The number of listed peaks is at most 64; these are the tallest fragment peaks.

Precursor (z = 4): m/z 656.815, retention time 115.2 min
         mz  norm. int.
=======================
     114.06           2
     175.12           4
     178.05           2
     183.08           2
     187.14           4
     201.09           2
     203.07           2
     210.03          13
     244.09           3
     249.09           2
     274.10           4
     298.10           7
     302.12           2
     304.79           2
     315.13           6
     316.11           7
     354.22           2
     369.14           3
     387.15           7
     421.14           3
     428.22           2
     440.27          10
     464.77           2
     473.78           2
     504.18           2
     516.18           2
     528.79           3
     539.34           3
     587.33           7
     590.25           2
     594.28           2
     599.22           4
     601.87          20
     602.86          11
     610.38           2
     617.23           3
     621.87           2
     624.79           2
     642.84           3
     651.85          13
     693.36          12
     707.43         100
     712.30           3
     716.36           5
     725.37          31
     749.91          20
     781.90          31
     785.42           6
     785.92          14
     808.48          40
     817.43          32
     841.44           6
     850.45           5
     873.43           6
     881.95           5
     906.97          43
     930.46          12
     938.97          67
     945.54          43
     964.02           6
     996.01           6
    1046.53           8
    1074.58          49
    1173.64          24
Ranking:
1. [Acetyl]-ASDAM[Oxidation]TINEALM[Oxidation]EVEHTPAVHKR, probability 0.99
Modifications: acetylation on the N-terminus, oxidation on M5 and oxidation on M12 | Formula: C109H178N32O39S2 | Theoretical neutral mass: 2623.2370 Da | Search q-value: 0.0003 | Order taken from the database: M5-I7, H21-K22
Fragment annotation: [(114.06, "b1"), (175.12, "y1"), (183.08, "b2-H2O"), (201.09, "b2"), (203.07, "internal SD"), (244.09, "internal NE"), (249.09, "internal M[Oxidation]T"), (274.10, "internal SDA"), (298.10, "b3-H2O"), (315.13, "internal NEA"), (316.11, "b3"), (354.22, "y6(2+)"), (369.14, "b4-H2O"), (387.15, "b4"), (421.14, "internal SDAM[Oxidation]"), (428.22, "internal INEA"), (440.27, "y3"), (516.18, "b5-H2O"), (528.79, "y9-H2O(2+)"), (539.34, "y4"), (587.33, "y10(2+)"), (610.38, "y5"), (642.84, "y11-H2O(2+)"), (651.85, "y11(2+)"), (693.36, "y12-CH4SO(2+)"), (707.43, "y6"), (716.36, "y12-H2O(2+)"), (725.37, "y12(2+)"), (749.91, "y13-CH4SO(2+)"), (781.90, "y13(2+)"), (808.48, "y7"), (817.43, "y14(2+)"), (873.43, "y15-NH3(2+)"), (881.95, "y15(2+)"), (906.97, "y16-CH4SO(2+)"), (930.46, "y16-NH3(2+)"), (938.97, "y16(2+)"), (945.54, "y8"), (1074.58, "y9"), (1173.64, "y10")]

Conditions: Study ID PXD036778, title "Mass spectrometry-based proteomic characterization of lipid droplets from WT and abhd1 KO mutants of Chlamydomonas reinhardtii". The specimen is from Chlamydomonas reinhardtii. Lipid droplets isolated by sucrose gradient flotation from French-press lysed N-starved cells, detergent and salt washed, trypsin digested, nanoLC-MS/MS on Q Exactive HF, label-free. Experimental condition: material: isolated lipid droplets; treatment: nitrogen starvation; genotype: wild type. Enzymatic digestion was performed using trypsin. The instrument was Q Exactive HF.